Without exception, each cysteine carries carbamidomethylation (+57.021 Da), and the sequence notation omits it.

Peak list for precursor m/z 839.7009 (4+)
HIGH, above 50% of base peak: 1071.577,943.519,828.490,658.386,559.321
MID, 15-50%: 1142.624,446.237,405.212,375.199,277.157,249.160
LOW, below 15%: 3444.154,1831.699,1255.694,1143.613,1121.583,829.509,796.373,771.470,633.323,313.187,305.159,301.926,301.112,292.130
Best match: LYQVEYALEAISHAGTAIGILAQDGIVLAAER 0.90
Elemental formula: C151H243N39O47
Precursor mass error: -2.3 ppm
Source protein: Proteasome subunit alpha type (BJF96_g8002, A0A2J8FMZ3)
Position in protein: 18-49
Precursor neutral mass: 3354.774 Da
Order not shown by the fragments: L1-Y2, V4-E5, Y6-I20, A30-R32
Fragment ions:
375.20,y3
446.24,y4
559.32,y5
658.39,y6
771.47,y7
828.49,y8
943.52,y9
1071.58,y10
1142.62,y11
1255.69,y12
277.16,b2
405.21,b3
633.32,b5
249.16,a2
292.13,internal YQ
301.11,internal QDG
313.19,internal LAQ

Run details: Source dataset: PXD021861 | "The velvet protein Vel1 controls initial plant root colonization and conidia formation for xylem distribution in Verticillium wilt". Source organism: Verticillium dahliae JR2. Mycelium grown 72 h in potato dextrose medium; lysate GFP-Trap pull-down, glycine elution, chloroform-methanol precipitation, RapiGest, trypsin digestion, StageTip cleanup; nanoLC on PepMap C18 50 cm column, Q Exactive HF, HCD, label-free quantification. Sample conditions: strain: JR2; material: mycelium; medium: potato dextrose medium; time: 72 h growth; extract: GFP-Trap affinity pull-down. Proteolysis: trypsin. Recorded on Q Exactive HF. The peak lists were processed by MaxQuant, which moves fragments of known charge to their 1+ m/z.